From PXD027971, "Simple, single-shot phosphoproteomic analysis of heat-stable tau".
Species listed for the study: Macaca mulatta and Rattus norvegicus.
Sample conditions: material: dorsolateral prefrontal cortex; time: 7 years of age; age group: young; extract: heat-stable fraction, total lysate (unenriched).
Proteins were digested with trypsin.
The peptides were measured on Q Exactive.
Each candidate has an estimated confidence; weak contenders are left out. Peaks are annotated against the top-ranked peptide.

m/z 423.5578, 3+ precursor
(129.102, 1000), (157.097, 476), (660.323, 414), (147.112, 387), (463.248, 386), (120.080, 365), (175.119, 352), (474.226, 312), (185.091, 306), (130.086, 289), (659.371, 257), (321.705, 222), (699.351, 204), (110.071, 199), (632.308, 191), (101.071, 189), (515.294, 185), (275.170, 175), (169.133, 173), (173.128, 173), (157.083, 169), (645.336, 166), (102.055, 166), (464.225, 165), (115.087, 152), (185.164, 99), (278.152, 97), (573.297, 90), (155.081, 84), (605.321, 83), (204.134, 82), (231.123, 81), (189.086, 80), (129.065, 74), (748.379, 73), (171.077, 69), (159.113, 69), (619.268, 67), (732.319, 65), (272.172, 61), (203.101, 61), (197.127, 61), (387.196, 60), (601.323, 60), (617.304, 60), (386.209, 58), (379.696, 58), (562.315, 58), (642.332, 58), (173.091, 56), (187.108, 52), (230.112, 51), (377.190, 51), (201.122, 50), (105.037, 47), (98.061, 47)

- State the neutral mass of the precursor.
  By the relation M = (m/z − 1.00728) × 3, M is 1267.652 Da.

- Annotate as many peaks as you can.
  - 129.102: y(1)-H2O+
- 147.112: y(1)+
- 463.248: y(5)+
- 130.086: y(1)-NH3+
- 659.371: y(7)+
- 110.071: immonium H
- 101.071: immonium Q
- 275.170: y(3)+
- 464.225: b(4)-H2O+
- 204.134: y(2)+
- 189.086: a(2)+
- 562.315: y(6)+
- 173.091: b(3)++
- 187.108: y(2)-NH3+
- 230.112: internal TAG

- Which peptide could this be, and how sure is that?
  TDKHQPVSTAGK, 99%
Looks chimeric with: SPSVSPDR/2 at m/z 422.71, with y(1)+ 175.119, b(2)+ 185.091, y(3)+ 387.196, y(4)+ 474.226, y(5)+ 573.297, y(6)+ 660.323